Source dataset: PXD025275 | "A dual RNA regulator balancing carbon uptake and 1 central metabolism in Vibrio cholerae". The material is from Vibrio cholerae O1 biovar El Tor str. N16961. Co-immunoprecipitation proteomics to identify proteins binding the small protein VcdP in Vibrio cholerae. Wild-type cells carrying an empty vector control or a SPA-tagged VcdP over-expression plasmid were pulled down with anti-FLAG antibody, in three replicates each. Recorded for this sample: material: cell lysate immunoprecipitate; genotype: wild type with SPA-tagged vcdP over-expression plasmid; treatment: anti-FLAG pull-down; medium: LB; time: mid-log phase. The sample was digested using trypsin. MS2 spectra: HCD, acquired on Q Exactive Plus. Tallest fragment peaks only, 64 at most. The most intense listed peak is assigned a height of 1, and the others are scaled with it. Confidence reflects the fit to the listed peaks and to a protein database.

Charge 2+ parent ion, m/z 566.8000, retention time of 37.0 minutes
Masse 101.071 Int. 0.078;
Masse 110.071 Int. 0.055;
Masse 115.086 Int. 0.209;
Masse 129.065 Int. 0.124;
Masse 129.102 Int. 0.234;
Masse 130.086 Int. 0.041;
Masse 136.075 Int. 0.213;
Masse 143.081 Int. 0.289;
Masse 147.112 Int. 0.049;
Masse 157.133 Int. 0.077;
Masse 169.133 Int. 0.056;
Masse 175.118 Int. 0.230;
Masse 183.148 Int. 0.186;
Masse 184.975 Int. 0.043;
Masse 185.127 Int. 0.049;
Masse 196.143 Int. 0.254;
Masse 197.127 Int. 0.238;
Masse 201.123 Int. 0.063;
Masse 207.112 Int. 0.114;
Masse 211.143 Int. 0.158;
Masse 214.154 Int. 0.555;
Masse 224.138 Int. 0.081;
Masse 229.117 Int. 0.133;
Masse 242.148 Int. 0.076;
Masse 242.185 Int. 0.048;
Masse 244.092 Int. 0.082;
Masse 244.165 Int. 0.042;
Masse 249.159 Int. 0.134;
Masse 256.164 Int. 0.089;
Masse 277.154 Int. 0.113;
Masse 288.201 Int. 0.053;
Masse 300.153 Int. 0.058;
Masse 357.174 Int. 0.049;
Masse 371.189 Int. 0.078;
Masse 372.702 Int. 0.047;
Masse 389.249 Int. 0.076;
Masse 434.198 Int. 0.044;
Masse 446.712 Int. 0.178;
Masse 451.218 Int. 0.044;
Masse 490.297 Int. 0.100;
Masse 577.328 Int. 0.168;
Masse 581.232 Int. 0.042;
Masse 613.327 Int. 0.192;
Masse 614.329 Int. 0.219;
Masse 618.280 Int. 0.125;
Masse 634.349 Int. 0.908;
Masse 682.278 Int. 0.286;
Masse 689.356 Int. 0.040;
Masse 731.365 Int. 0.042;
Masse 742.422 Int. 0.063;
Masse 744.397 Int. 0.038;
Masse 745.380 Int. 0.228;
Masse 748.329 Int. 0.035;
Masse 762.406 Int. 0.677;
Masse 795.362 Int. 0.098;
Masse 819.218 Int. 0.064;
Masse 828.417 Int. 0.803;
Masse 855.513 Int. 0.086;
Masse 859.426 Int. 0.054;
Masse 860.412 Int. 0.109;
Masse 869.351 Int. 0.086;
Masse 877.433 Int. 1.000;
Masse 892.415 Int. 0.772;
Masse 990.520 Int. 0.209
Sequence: AALDQGSTTLR [high]
Chemical formula: C46H81N15O18
Calculated monoisotopic mass: 1131.5884 Da
Error: -2.6 ppm
Share of listed intensity explained: 46%
Backbone bonds with an ion: 9 of 10
Source protein: Acetyltransferase, GNAT family (VC_2332, Q9KPN4)
Protein's organism: Vibrio cholerae
Residues the ladder does not order: none
Labelled peaks: [(175.118, "y_1"), (288.201, "y_2"), (389.249, "y_3"), (490.297, "y_4"), (577.328, "y_5"), (634.349, "y_6"), (762.406, "y_7"), (877.433, "y_8"), (990.520, "y_9"), (143.081, "b_2"), (256.164, "b_3"), (371.189, "b_4"), (744.397, "y_7-H2O"), (745.380, "y_7-NH3"), (372.702, "y_7-H2O 2+"), (859.426, "y_8-H2O"), (860.412, "y_8-NH3"), (115.086, "a_2"), (157.133, "int. AL-CO"), (185.127, "int. AL"), (201.123, "int. LD-CO"), (229.117, "int. LD"), (244.092, "int. DQ"), (300.153, "int. ALD"), (357.174, "int. LDQ"), (101.071, "immonium Q")]